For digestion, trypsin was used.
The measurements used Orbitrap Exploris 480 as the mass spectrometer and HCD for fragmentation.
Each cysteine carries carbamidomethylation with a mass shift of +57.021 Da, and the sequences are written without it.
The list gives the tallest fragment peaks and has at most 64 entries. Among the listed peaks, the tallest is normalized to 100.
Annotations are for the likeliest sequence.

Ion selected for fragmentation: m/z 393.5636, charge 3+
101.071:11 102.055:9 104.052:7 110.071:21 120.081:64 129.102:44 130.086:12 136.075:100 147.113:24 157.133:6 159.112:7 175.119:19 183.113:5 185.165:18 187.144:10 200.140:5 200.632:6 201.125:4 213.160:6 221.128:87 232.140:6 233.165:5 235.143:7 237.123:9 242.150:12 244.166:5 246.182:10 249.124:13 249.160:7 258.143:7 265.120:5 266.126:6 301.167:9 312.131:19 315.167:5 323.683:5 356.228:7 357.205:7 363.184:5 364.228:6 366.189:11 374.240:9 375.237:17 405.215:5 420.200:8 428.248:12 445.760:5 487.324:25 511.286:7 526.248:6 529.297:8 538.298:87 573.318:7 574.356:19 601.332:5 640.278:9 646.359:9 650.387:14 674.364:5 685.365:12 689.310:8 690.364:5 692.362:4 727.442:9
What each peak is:
101.071,Q immonium
102.055,E immonium
129.102,y1-H2O
130.086,y1-NH3
136.075,Y immonium
147.113,y1
244.166,y4 2+
246.182,y2
258.143,b2
315.167,b3
356.228,y3-H2O
374.240,y3
405.215,internal YIQ
428.248,b4
487.324,y4
511.286,b5-H2O
529.297,b5
650.387,y5
692.362,b6
Candidates:
  KEGITYIQVK: very strong
PTMs: none
Formula: C54H91N13O16
Precursor error: -1.4 ppm
Share of listed intensity explained: 35%
Cleavages seen: 8 of 9
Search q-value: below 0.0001
Protein match: UDP-N-acetylmuramoyl-L-alanyl-D-glutamate--2,6-diaminopimelate ligase (murE, A0A412YM26)
Position in protein: 74-83
Protein's organism: Bacteroides intestinalis
Order not fixed by the main ion series: K1-E2